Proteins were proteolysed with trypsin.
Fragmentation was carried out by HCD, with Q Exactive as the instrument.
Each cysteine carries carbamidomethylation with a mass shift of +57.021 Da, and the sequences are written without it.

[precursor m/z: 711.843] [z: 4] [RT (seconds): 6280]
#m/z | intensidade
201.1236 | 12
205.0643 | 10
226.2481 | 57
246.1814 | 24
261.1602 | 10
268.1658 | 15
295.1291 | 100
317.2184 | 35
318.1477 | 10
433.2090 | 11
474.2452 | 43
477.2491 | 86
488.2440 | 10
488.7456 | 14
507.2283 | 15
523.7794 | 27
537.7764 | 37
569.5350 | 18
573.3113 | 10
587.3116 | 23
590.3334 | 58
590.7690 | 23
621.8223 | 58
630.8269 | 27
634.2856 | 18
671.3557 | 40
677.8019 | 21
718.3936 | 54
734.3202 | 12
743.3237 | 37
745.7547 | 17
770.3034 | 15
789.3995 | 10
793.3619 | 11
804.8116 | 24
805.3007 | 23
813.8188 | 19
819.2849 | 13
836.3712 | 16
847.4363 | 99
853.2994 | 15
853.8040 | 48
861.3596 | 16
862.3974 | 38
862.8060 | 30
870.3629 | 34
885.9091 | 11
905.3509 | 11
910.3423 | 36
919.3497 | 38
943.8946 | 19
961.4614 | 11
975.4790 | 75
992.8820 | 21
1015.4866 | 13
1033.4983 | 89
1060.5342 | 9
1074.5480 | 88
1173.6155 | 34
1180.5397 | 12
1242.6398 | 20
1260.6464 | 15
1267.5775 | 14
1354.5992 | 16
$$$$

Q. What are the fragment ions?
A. y(2)+ (246.1814) | y(3)+ (317.2184) | y(4)+ (477.2491) | y(5)+ (590.3334) | y(6)+ (718.3936) | y(7)+ (847.4363) | y(8)++ (488.7456) | y(9)+ (1033.4983) | y(10)+ (1180.5397) | y(10)++ (590.7690) | y(11)+ (1267.5775) | y(11)++ (634.2856) | y(12)+ (1354.5992) | y(12)++ (677.8019) | y(13)++ (743.3237) | y(15)++ (836.3712) | y(16)++ (885.9091) | b(4)+ (433.2090) | b(8)+ (862.3974) | b(9)+ (975.4790) | b(9)++ (488.2440) | b(10)+ (1074.5480) | b(10)++ (537.7764) | b(11)+ (1173.6155) | b(11)++ (587.3116) | b(12)+ (1260.6464) | b(12)++ (630.8269) | b(15)++ (789.3995) | y(5)-NH3+ (573.3113) | y(9)-H2O+ (1015.4866) | y(13)-H2O++ (734.3202) | b(12)-H2O+ (1242.6398) | b(12)-H2O++ (621.8223) | b(13)-H2O++ (671.3557) | int(M[Oxidation]G) (205.0643) | int(SVM) (318.1477)

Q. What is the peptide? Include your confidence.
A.
- LGFDEGKDIVVSVMSSM[Oxidation]GEEQICAVK, 0.99

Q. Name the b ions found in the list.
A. b4, b8, b9, b10, b11, b12 and b15.

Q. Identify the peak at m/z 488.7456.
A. At m/z 488.7456 the ion is y(8)++, which denotes the last 8 residues (EEQICAVK), charge 2+.

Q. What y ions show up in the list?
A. y2, y3, y4, y5, y6, y7, y8, y9, y10, y11, y12, y13, y15 and y16.

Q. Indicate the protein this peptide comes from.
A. Eukaryotic translation initiation factor 5A-2 (ELF5A-2, Q93VP3), residues 128 to 153 (other genes whose proteins hold it: 2).